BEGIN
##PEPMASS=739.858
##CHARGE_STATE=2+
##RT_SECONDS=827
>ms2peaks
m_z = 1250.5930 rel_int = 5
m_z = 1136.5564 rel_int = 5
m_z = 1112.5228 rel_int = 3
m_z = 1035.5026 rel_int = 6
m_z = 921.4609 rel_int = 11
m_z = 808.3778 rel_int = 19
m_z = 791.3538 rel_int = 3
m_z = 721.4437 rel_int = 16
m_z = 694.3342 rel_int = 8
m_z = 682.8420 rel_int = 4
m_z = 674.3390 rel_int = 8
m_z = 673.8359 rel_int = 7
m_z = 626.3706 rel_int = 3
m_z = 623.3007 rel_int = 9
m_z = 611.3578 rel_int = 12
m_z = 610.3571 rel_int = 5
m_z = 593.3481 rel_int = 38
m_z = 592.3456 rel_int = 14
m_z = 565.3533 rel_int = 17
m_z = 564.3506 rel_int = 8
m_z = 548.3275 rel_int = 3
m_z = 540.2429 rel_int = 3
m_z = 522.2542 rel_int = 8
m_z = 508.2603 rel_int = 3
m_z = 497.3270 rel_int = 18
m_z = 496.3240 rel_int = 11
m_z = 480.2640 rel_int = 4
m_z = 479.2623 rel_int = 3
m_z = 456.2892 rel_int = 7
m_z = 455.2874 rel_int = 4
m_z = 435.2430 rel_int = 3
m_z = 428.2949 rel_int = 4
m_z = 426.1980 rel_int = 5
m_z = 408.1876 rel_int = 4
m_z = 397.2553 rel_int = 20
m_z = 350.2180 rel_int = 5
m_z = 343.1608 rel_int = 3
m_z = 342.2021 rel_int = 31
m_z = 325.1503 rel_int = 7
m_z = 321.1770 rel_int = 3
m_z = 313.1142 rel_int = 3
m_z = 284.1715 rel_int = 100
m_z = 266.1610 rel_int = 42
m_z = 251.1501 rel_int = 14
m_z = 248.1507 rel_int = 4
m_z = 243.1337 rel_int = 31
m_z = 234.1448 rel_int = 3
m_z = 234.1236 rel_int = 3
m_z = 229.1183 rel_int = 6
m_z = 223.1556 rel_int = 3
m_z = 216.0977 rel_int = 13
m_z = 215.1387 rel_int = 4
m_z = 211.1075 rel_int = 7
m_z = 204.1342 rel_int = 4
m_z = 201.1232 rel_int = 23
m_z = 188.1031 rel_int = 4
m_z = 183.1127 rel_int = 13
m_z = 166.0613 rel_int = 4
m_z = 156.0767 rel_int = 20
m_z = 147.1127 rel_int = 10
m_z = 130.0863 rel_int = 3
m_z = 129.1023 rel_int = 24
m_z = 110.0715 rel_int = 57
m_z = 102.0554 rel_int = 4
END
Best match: EVNTNINATSNSSK
How sure: very strong
Mods: none | Chemical formula: C58H99N19O26 | Calculated mass: 1477.7009 Da | Share of listed intensity explained: 24% | Bond coverage: 11 of 13 | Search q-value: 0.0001 | Observed mass: 1477.701 Da
Interpreted peaks:
102.06: a1+
129.10: y1-H2O+
130.09: y1-NH3+
147.11: y1+
201.12: a2+
211.11: b2-H2O+
229.12: b2+
234.14: y2+
321.18: y3+
325.15: b3-H2O+
343.16: b3+
426.20: b4-H2O+
522.25: y5+
540.24: b5-H2O+
623.30: y6+
694.33: y7+
791.35: y8-NH3+
808.38: y8+
921.46: y9+
1035.50: y10+
1136.56: y11+
1250.59: y12+

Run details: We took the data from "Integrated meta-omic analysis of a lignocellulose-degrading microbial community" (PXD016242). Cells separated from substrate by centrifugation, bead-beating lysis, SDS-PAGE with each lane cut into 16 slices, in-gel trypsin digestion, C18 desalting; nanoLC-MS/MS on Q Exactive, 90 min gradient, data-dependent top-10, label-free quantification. Recorded for this sample: organism: SEM1b microbial consortium (Ruminiclostridium thermocellum, Coprothermobacter proteolyticus, Methanothermobacter thermautotrophicus and others); material: cells from culture; medium: spruce cellulose medium; time: 23 h. The sample was digested using trypsin. The instrument in this experiment was Q Exactive; ions were fragmented by HCD.